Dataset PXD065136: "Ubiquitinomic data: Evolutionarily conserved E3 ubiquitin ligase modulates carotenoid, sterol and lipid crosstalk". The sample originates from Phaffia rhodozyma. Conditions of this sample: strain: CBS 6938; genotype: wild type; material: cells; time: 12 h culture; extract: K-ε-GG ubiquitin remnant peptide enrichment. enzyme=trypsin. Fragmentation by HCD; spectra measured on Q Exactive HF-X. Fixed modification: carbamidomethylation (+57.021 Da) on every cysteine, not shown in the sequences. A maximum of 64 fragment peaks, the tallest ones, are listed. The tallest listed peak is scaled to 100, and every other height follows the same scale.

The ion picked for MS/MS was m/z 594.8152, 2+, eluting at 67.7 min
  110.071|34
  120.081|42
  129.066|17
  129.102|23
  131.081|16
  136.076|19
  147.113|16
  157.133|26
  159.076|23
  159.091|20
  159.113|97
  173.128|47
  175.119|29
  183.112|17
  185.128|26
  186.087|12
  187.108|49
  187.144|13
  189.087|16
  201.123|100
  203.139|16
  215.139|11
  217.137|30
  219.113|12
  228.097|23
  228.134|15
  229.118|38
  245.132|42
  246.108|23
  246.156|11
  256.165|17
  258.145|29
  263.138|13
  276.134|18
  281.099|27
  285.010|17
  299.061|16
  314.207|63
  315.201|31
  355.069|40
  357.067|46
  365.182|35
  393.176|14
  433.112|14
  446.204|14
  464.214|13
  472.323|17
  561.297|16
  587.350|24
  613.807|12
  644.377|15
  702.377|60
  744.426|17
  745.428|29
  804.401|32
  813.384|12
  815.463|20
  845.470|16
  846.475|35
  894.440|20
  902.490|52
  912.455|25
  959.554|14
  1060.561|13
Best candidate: GAGTSIDDIIAR
Probability correct: 0.99
Monoisotopic mass: 1187.6146 Da | Bonds covered: 9 of 11 | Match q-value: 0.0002 | From protein: RNA helicase (A0A0F7SUQ9) | Order not fixed by the main ion series: G1-A2
Explained peaks: 129.066 -> b2 | 175.119 -> y1 | 186.087 -> b3 | 246.156 -> y2 | 472.323 -> y4 | 587.350 -> y5 | 702.377 -> y6 | 815.463 -> y7 | 902.490 -> y8 | 1060.561 -> y10